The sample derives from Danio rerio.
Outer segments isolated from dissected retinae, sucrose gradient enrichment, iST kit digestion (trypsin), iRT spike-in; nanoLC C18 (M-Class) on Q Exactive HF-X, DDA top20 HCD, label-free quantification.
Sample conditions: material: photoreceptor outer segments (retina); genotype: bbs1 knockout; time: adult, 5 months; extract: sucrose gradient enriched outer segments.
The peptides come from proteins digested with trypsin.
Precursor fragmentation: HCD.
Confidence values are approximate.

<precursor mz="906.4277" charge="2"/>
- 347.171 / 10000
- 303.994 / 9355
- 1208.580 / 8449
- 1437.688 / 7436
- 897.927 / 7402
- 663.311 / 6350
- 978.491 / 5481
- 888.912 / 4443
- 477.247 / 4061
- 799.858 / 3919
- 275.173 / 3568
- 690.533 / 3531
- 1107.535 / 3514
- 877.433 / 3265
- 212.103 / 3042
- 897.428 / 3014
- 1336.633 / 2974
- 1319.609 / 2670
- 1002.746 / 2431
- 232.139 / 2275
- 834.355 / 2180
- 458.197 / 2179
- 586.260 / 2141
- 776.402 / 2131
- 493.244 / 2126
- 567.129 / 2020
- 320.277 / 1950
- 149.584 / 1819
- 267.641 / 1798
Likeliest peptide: GPGYTQTETTLGEAMQK 99%
PTMs: none
Formula: C76H122N20O29S
Intensity explained: 54%
Bonds covered: 11 of 16
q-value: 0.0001
Taxon: Danio rerio
Order taken from the database: G1-G3, G12-E13, A14-M15, Q16-K17
Identified fragments: 212.10 b3 | 275.17 y2 | 458.20 b5-H2O | 477.25 y4 | 586.26 b6-H2O | 663.31 y6 | 776.40 y7 | 834.36 b8 | 877.43 y8 | 897.43 precursor-H2O²⁺ | 978.49 y9 | 1107.54 y10 | 1208.58 y11 | 1319.61 y12-NH3 | 1336.63 y12 | 1437.69 y13